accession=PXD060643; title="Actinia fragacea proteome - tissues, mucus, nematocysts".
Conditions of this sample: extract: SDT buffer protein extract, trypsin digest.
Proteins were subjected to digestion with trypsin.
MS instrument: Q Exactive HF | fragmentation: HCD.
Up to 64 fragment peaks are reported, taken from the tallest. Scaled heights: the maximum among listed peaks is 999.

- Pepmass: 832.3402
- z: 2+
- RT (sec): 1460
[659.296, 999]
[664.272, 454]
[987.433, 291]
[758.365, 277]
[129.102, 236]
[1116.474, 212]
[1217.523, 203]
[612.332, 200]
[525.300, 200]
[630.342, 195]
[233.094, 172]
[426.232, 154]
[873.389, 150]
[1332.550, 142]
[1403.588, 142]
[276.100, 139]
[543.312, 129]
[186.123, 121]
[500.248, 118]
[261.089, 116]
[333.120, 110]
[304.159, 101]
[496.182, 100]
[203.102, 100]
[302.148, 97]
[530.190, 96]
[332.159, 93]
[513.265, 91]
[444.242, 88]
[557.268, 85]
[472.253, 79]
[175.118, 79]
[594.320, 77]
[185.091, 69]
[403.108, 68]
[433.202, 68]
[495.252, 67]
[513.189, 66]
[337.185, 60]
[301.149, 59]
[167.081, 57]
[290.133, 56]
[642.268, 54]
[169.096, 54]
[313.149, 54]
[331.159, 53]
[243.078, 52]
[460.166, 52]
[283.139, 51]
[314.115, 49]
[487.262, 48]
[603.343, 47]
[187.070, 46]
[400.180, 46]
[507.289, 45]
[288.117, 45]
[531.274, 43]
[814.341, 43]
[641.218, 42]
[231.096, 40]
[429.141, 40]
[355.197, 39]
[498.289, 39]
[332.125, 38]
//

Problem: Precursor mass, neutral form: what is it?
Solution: The calculation (m/z − 1.00728) × 2 returns 1662.666 Da.

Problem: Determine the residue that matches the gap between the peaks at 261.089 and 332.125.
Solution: The residue matching the gap of 71.036 is alanine (A), residue mass 71.037.

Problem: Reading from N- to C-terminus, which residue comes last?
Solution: Arginine, R.

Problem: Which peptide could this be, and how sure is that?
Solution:
- EMADTENDVPEEER (99%)

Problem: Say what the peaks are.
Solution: y5 = 659.296; y8 = 987.433; y6 = 758.365; y9 = 1116.474; y10 = 1217.523; a2 = 233.094; y7 = 873.389; y11 = 1332.550; y12 = 1403.588; b2 = 261.089; y2 = 304.159; TE-CO internal = 203.102; b5-H2O = 530.190; y1 = 175.118; y3 = 433.202; y5-NH3 = 642.268; b2-H2O = 243.078; DTEN internal = 460.166; b3-H2O = 314.115; AD internal = 187.070; ADT internal = 288.117; TE internal = 231.096; b4-H2O = 429.141; b3 = 332.125

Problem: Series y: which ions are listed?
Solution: y1, y2, y3, y5, y6, y7, y8, y9, y10, y11 and y12.

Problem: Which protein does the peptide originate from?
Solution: Uncharacterized protein LOC116297760 (LOC116297760, A0A6P8I283, Actinia tenebrosa), residues 47 to 60.

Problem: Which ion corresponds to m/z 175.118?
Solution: The identity of the m/z 175.118 peak is y1: the last residue (R), charge 1+.

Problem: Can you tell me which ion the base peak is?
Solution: m/z 659.296 = y5; the last 5 residues (PEEER), charge 1+.